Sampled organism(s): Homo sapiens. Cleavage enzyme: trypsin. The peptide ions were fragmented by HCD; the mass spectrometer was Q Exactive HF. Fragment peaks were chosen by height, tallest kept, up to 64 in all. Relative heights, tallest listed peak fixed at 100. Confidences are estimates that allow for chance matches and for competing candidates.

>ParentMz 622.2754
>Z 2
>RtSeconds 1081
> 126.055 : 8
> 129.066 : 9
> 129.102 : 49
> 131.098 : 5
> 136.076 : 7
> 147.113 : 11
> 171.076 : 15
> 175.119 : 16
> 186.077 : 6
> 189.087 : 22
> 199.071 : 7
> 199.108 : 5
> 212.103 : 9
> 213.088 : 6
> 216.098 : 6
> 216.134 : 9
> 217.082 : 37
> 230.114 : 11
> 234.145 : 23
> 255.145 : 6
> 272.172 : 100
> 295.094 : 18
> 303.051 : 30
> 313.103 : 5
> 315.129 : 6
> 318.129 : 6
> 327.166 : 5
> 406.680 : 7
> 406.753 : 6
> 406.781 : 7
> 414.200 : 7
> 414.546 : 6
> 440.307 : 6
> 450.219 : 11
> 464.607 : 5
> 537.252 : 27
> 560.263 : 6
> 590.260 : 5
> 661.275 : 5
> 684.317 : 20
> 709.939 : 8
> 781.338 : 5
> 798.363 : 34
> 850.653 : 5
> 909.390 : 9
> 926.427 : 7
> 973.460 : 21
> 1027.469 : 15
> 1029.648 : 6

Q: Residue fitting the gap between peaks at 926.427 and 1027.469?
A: With a residue mass of 101.048, threonine (T) matches the gap of 101.042.

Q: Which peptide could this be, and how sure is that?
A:
- TDTQNFSSESK, 99%

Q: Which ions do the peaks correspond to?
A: [(147.11, "y1"), (234.15, "y2"), (450.22, "y4"), (537.25, "y5"), (684.32, "y6"), (798.36, "y7"), (926.43, "y8"), (1027.47, "y9"), (217.08, "b2"), (318.13, "b3"), (129.10, "y1-H2O"), (216.13, "y2-H2O"), (781.34, "y7-NH3"), (909.39, "y8-NH3"), (199.07, "b2-H2O"), (189.09, "a2")]

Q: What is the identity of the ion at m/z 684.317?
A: It is y6 at m/z 684.317: the last 6 residues (FSSESK), charge 1+.